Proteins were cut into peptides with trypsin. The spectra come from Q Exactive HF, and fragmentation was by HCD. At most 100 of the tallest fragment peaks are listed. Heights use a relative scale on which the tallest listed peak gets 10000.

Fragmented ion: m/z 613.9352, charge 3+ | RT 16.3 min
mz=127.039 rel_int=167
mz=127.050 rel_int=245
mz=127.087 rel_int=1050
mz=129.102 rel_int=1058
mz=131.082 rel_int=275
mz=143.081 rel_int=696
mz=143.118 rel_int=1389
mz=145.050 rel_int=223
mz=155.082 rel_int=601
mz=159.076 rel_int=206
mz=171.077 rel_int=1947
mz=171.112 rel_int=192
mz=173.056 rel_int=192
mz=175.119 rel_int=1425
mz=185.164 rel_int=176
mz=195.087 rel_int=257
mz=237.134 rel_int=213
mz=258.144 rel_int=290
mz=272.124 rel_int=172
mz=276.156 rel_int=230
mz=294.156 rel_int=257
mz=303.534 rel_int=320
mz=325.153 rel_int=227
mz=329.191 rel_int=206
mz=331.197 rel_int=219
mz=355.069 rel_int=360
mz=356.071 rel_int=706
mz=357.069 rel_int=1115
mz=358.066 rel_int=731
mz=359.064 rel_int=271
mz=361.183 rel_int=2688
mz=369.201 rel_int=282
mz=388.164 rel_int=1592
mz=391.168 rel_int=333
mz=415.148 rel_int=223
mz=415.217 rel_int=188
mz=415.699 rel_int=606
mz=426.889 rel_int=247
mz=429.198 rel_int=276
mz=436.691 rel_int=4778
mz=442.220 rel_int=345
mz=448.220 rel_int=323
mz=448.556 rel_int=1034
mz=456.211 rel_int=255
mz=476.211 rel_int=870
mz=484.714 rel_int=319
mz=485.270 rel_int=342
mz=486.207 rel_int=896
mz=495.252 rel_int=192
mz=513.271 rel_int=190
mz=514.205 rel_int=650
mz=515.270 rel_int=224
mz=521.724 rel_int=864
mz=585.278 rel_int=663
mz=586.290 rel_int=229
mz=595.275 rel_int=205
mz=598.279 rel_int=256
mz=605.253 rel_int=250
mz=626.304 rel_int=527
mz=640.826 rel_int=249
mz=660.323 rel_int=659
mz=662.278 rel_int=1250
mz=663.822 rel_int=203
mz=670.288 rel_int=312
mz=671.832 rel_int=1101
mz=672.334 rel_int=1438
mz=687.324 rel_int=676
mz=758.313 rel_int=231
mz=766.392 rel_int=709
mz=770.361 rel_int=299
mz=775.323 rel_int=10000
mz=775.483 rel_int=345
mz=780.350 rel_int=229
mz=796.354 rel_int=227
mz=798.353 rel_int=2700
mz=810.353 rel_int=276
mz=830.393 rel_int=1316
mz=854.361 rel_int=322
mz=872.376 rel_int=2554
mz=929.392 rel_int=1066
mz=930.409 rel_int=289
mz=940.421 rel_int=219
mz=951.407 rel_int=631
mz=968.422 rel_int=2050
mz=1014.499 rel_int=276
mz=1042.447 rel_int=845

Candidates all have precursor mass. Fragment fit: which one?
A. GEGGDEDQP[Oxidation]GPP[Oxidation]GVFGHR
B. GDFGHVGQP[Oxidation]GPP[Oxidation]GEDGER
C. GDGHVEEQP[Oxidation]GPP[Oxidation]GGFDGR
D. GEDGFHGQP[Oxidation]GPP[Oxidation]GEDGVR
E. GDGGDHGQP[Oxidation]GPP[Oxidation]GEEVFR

The answer is B, GDFGHVGQP[Oxidation]GPP[Oxidation]GEDGER.

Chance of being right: 90%
Labelled peaks: {"y7": 775.323, "y8²⁺": 436.691, "b8": 798.353, "y3": 361.183, "y8": 872.376, "b10": 968.422, "internal P[Oxidation]G": 171.077, "y7²⁺": 388.164, "y1": 175.119, "y6": 662.278, "y9": 929.392, "internal GP-CO": 127.087, "a5": 486.207, "y4": 476.211, "y10²⁺": 521.724, "y10": 1042.447, "internal P[Oxidation]G-CO": 143.081, "b5": 514.205, "internal GP": 155.082, "b8-NH3²⁺": 391.168, "y8-H2O": 854.361, "b10²⁺": 484.714, "b7": 670.288, "a8": 770.361, "internal GH": 195.087, "internal GHV": 294.156, "y5": 605.253, "b8-H2O": 780.350, "internal GPP[Oxidation]G": 325.153, "internal P[Oxidation]GED": 415.148, "a10": 940.421, "internal HV": 237.134, "b2": 173.056}